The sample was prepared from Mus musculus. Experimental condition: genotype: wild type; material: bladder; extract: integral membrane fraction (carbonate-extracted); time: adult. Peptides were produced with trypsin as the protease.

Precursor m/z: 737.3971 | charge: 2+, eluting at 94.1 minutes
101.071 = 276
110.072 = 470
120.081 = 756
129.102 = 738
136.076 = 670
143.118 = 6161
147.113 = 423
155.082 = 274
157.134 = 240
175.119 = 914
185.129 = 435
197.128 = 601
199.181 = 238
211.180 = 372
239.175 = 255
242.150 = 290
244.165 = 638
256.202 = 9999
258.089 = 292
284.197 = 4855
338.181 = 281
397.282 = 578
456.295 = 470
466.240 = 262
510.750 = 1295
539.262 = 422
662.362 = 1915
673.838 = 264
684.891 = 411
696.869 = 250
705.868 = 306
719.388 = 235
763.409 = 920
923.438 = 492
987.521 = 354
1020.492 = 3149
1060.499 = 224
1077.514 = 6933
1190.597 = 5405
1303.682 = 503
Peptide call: [Carbamidomethyl]-LLLGPC[Carbamidomethyl]TPVQYR
Confidence in the match: 0.80
Also possible: something unlisted, 0.20
Measured neutral mass: 1472.780 Da
Assignments: {"imm. Q": 101.071, "imm. Y": 136.076, "a1": 143.118, "int GP": 155.082, "y1": 175.119, "int PV": 197.128, "a2": 256.202, "int PC[Carbamidomethyl]": 258.089, "b2": 284.197, "y2": 338.181, "b3": 397.282, "y3": 466.240, "y8²⁺": 510.750, "y9²⁺": 539.262, "y5": 662.362, "y6": 763.409, "y7": 923.438, "y8": 1020.492, "y9": 1077.514, "y10": 1190.597, "y11": 1303.682}